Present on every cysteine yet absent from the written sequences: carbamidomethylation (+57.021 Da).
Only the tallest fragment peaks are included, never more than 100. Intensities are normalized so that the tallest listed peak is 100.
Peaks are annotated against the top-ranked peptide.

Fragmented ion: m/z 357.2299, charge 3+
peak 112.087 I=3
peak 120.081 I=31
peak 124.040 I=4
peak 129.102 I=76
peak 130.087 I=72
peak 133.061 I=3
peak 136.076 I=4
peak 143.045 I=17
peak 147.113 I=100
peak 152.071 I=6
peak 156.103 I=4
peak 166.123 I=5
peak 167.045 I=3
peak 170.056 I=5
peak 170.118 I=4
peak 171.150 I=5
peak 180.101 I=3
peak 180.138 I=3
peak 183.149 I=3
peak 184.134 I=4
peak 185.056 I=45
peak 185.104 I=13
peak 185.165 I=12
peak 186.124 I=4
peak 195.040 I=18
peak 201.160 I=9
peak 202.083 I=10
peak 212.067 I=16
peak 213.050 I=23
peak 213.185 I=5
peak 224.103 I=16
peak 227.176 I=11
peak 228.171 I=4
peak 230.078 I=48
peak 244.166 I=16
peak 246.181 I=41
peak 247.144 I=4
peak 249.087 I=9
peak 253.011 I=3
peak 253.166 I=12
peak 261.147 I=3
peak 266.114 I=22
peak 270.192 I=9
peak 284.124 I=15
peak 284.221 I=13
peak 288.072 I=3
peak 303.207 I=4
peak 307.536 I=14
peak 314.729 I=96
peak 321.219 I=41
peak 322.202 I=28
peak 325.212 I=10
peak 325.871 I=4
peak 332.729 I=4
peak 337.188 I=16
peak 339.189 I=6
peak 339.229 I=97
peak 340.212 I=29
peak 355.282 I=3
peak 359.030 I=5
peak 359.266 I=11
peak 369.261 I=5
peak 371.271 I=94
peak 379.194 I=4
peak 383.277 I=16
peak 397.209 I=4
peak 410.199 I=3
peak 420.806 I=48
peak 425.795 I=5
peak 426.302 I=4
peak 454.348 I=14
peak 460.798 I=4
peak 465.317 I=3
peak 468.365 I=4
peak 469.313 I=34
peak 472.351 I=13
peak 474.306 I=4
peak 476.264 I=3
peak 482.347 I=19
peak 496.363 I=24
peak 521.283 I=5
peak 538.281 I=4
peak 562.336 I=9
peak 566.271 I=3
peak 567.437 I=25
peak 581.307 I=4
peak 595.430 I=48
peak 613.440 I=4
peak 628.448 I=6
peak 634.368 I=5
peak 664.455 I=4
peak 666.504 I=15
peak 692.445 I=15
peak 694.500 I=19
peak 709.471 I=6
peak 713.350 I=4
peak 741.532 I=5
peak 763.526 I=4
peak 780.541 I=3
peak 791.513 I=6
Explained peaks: 147.113 is y(1)+ +K | 246.181 is y(2)+ +V | 359.266 is y(3)+ +L | 180.138 is y(3)++ | 472.351 is y(4)+ +L | 628.448 is y(5)+ +R | 314.729 is y(5)++ | 741.532 is y(6)+ +I | 371.271 is y(6)++ | 420.806 is y(7)++ +V | 230.078 is b(2)+ +N[+0.9840]N | 129.102 is y(1)-H2O+ | 130.087 is y(1)-NH3+ | 228.171 is y(2)-H2O+ | 469.313 is y(8)-NH3++ | 212.067 is b(2)-H2O+ | 213.050 is b(2)-NH3+ | 581.307 is b(5)-NH3+ | 202.083 is a(2)+ | 369.261 is internal VIR | 383.277 is internal IRL | 482.347 is internal VIRL | 496.363 is internal IRLL | 112.087 is R-NH3 immonium
Plausible peptides:
* N[+0.9840]NVIRLLVK - 0.70
* NN[+0.9840]VIRLLVK - 0.25
Positional isomers that this scan does not fully resolve.
Taxon: Homo sapiens; Measured neutral mass: 1068.668 Da

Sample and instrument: Source organism: Homo sapiens. Proteins were cut into peptides with trypsin. Fragmentation technique: HCD.